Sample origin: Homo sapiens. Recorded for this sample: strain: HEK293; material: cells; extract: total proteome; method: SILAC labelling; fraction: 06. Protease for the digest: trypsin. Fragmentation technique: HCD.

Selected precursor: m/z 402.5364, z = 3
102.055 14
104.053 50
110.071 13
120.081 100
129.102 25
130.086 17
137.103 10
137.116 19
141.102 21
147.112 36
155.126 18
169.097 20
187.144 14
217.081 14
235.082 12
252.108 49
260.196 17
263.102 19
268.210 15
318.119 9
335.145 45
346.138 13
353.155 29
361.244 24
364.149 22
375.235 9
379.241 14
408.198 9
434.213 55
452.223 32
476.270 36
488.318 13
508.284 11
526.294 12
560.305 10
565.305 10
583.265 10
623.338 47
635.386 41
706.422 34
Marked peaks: 120.081 immonium F, 434.213 b4-H2O, 104.053 immonium M, 252.108 b2, 623.338 y5, 335.145 b3-H2O, 476.270 y4, 147.112 y1, 452.223 b4, 353.155 b3, 129.102 y1-H2O, 361.244 y3, 364.149 FDT internal, 263.102 FD internal, 260.196 y2, 130.086 y1-NH3, 217.081 DT internal, 110.071 immonium H, 346.138 FDT-H2O internal, 235.082 b2-NH3, 583.265 b5
Call: NHTVMFDTLK
Estimated confidence: 99%
Mods: none
Theoretical neutral mass: 1204.5910 Da
Error: -3.0 ppm
Intensity explained: 69%
Bond coverage: 8 of 9
From protein: Myotubularin-related protein 12 (MTMR12, Q9C0I1)
Position in protein: 200-209
Organism: Homo sapiens
Measured neutral mass: 1204.587 Da
Order not shown by the fragments: N1-H2